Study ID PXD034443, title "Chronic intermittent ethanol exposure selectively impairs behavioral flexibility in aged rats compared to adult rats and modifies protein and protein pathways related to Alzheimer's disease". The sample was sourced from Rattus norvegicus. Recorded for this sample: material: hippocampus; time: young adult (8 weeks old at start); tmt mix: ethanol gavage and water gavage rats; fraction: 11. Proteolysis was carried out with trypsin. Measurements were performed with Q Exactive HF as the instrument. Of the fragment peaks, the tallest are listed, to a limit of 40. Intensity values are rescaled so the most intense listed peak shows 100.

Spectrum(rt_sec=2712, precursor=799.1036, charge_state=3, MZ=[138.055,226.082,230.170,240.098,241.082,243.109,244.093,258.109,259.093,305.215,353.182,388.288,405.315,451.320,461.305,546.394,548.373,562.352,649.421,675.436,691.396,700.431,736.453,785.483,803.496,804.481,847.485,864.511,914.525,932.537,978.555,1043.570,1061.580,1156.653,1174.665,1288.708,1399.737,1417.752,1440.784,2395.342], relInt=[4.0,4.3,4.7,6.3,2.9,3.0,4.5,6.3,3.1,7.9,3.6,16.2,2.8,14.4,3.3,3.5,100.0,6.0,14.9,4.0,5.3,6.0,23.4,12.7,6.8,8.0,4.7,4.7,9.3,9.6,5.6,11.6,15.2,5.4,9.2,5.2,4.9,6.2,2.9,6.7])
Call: EQLK(+304.21)EELNENQSTPK(+304.21)
Probability: 99%
Other contenders: -
PTMs: a TMTpro tag on K4 and a TMTpro tag on K15 | Chemical formula: C90[13C]14H173N23[15N]4O36 | Mass error: +0.1 ppm | Intensity explained: 88% | Bond coverage: 12 of 14 | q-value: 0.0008 | Protein: Serine/threonine-protein kinase TAO1 (Taok1, O88664) | Residues: 564-578 | Protein's organism: Rattus norvegicus | Precursor neutral mass: 2394.289 Da
Fragment matches: 451.320 y1, 548.373 y2, 649.421 y3, 736.453 y4, 864.511 y5, 978.555 y6, 258.109 b2, 803.496 b4, 932.537 b5, 1061.580 b6, 1174.665 b7, 1288.708 b8, 1417.752 b9, 847.485 y5-NH3, 240.098 b2-H2O, 241.082 b2-NH3, 353.182 b3-H2O, 785.483 b4-H2O, 914.525 b5-H2O, 1043.570 b6-H2O, 1156.653 b7-H2O, 1399.737 b9-H2O, 226.082 int NE-H2O, 243.109 int NQ, 244.093 int NE, 259.093 int EE, 546.394 int LK(+304.21), 562.352 int K(+304.21)E, 675.436 int LK(+304.21)E, 691.396 int K(+304.21)EE, 804.481 int LK(+304.21)EE, 305.215 cleaved tag